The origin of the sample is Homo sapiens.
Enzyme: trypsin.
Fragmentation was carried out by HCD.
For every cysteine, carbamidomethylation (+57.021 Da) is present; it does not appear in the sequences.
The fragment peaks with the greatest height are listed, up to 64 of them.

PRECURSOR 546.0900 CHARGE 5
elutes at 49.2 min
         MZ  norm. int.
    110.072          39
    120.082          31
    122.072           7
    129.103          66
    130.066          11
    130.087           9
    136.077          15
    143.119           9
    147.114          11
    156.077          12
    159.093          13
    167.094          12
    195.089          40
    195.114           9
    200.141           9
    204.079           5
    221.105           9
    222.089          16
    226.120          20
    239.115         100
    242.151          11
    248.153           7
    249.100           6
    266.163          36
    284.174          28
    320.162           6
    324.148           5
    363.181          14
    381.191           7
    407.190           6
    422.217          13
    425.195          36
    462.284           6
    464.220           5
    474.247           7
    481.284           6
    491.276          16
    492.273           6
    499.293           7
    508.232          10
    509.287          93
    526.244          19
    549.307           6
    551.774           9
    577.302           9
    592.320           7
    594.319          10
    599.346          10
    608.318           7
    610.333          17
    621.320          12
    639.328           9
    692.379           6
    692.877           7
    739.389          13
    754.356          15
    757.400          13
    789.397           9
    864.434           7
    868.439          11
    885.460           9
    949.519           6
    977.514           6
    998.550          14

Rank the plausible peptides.
  THWTLDKYGIQADAKLQFTPQHK - 99%

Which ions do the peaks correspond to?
{"110.072": "immonium H", "120.082": "immonium F", "129.103": "y1-H2O", "130.087": "y1-NH3", "136.077": "immonium Y", "147.114": "y1", "159.093": "immonium W", "200.141": "int(AK)", "221.105": "b2-H2O", "226.120": "int(PQ)", "239.115": "b2", "242.151": "int(IQ)", "266.163": "y2-H2O", "284.174": "y2", "324.148": "int(HW)", "363.181": "int(PQH)", "407.190": "b3-H2O", "425.195": "b3", "464.220": "int(DKYG)", "491.276": "y4-H2O", "508.232": "b4-H2O", "509.287": "y4", "526.244": "b4", "551.774": "b9(2+)", "592.320": "y5-H2O", "599.346": "y10(2+)", "608.318": "b10(2+)", "610.333": "y5", "621.320": "b5-H2O", "639.328": "b5", "692.379": "y12(2+)", "692.877": "y12(2+) iso1", "739.389": "y6-H2O", "754.356": "b6", "757.400": "y6", "864.434": "b7-H2O", "868.439": "y7-NH3", "885.460": "y7", "998.550": "y8"}

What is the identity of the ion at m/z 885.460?
At m/z 885.460 the ion is y7, which denotes the last 7 residues (QFTPQHK), charge 1+.

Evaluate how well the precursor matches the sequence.
Since the calculated m/z is 546.0868, the error works out to +5.9 ppm.

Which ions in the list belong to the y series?
y1, y2, y4, y5, y6, y7, y8, y10 and y12.